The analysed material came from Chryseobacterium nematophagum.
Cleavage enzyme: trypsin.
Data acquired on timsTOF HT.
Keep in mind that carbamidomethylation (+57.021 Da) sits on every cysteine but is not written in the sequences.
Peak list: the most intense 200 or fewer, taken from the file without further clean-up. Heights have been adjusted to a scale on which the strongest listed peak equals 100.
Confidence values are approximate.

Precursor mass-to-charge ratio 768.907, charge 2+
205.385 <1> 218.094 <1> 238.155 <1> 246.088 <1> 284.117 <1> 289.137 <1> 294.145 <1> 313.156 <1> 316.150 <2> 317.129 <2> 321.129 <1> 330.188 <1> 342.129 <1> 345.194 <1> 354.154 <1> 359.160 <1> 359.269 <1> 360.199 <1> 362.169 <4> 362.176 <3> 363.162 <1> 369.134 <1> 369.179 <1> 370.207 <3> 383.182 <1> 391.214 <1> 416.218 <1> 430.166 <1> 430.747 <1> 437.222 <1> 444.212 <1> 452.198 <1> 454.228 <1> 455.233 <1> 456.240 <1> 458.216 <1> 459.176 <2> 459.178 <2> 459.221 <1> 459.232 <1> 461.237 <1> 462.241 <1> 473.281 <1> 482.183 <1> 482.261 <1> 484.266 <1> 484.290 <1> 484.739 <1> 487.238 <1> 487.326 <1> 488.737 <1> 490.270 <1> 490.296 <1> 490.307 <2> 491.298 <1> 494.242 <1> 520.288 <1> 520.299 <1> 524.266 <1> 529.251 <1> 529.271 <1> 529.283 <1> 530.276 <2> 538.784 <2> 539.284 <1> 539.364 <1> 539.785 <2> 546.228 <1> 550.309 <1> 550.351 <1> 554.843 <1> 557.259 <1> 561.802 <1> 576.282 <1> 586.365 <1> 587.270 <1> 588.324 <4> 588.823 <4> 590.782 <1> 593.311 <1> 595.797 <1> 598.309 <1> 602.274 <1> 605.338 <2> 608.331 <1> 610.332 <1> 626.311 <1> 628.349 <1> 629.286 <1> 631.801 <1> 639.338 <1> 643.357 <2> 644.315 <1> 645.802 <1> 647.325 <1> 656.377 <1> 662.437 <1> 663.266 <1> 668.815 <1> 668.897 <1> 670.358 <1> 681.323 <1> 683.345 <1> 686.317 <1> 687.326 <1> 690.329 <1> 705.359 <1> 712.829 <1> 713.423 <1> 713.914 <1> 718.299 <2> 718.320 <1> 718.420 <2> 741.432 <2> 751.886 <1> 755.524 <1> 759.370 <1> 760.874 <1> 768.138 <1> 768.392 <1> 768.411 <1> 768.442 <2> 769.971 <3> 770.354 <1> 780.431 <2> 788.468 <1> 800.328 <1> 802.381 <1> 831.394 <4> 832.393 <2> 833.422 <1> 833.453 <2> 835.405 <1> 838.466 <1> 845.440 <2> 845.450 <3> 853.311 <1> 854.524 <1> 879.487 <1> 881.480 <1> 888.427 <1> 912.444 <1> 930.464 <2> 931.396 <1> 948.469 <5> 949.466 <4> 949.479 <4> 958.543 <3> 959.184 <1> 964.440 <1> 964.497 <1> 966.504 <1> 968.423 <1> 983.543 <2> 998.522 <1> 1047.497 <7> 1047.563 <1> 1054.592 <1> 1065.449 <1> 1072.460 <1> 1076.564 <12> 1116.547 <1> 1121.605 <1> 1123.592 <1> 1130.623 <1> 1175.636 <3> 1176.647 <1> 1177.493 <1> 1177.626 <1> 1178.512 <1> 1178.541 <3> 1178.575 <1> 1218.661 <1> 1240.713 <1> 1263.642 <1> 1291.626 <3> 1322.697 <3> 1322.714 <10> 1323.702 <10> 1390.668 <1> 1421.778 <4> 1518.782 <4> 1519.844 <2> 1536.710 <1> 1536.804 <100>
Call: DVFVKDDIDMLVK
Conf.: 0.99
Also possible: none
Chemical formula: C69H113N15O22S
Share of listed intensity explained: 51%
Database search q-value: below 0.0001
Order taken from the database: none
Peak identities: 359.269 -> y3; 490.307 -> y4; 605.338 -> y5; 718.420 -> y6; 833.453 -> y7; 948.469 -> y8; 1076.564 -> y9; 538.784 -> y9²⁺; 1175.636 -> y10; 588.324 -> y10²⁺; 1322.697 -> y11; 1421.778 -> y12; 362.169 -> b3; 461.237 -> b4; 1047.497 -> b9; 1178.541 -> b10; 1291.626 -> b11; 1390.668 -> b12; 473.281 -> y4-NH3; 930.464 -> y8-H2O; 530.276 -> y9-NH3²⁺; 1536.804 -> precursor; 459.176 -> int. DDID; 459.232 -> int. DMLV; 490.270 -> int. FVKD; 462.241 -> b4 isotope; 539.284 -> y9²⁺ isotope; 539.785 -> y9²⁺ 2nd isotope; 588.823 -> y10²⁺ isotope; 949.466 -> y8 isotope; 949.479 -> y8 isotope; 1176.647 -> y10 isotope